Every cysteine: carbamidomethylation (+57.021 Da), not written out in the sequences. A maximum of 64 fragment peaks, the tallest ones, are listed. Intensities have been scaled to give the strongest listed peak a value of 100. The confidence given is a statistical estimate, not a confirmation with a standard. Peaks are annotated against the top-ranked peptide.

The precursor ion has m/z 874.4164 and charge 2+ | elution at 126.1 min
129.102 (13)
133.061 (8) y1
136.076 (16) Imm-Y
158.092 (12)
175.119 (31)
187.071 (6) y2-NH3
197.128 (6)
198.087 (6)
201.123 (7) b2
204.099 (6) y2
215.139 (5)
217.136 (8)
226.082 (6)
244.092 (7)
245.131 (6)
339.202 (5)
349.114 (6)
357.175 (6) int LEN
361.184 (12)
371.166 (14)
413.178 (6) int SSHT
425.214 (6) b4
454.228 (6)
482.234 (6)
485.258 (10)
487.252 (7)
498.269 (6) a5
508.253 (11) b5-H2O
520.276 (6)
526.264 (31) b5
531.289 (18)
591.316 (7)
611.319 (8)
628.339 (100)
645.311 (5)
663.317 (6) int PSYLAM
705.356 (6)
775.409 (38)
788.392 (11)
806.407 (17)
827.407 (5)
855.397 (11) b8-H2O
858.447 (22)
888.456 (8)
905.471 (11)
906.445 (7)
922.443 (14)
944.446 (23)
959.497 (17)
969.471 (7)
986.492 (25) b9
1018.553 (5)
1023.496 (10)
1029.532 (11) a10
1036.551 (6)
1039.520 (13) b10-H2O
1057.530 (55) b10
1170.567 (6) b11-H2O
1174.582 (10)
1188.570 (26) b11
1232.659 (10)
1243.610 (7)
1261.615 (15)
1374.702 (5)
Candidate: ISSHTPSYLAMLENAN (99%)
Precursor error: -3.7 ppm | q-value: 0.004 | Protein's organism: Schistosoma mansoni | Precursor neutral mass: 1746.818 Da | Cleavage: one end was not made by the enzyme

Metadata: Sample organism: Schistosoma mansoni. Sample details: material: male posterior third (back end); time: adult, 45 days after mouse infection; sex: male. Cleaved with trypsin.